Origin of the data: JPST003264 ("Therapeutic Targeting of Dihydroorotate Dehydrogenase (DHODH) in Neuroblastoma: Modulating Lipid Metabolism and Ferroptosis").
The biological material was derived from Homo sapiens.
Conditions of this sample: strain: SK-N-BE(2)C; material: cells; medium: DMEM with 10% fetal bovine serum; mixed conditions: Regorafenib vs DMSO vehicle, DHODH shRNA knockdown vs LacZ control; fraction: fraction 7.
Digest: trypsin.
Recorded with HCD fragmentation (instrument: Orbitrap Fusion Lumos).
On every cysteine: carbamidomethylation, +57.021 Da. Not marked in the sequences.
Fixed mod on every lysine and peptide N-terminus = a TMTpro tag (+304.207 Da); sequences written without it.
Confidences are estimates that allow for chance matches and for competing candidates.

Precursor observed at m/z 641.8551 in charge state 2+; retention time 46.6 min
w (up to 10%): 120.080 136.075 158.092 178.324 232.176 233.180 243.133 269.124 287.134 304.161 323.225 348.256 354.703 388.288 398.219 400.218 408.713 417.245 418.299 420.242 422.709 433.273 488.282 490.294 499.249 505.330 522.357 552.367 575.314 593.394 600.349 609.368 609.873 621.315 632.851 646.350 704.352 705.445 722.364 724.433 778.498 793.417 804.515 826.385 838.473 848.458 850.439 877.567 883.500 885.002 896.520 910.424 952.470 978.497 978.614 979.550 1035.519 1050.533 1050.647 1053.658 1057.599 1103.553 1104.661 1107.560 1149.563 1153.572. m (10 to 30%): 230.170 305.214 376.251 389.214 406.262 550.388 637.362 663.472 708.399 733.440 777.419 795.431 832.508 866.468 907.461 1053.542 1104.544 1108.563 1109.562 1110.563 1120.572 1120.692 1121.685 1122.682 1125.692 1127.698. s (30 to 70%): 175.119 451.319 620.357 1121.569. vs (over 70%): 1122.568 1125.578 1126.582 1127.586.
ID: AGGFASALER
Reliability: 0.99
Elemental formula: C50[13C]7H92N14[15N]2O17 | Error: -3.5 ppm | Share of listed intensity explained: 21% | Cleavages seen: 9 of 9 | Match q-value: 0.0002 | Protein: Small ribosomal subunit protein bS1m (MRPS28, Q9Y2Q9)
Ion assignments: y1 175.119; y2 304.161; y3 417.245; y4 488.282; y5 575.314; y6 646.350; y7 793.417; y8 850.439; y9 907.461; b1 376.251; b2 433.273; b3 490.294; b4 637.362; b5 708.399; b6 795.431; b7 866.468; b8 979.550; y1-NH3 158.092; y2-NH3 287.134; y3-NH3 400.218; b6-H2O 777.419; b7-H2O 848.458; a1 348.256; a4 609.368; a7 838.473; precursor-H2O²⁺ 632.851; imm. F 120.080; cleaved tag 305.214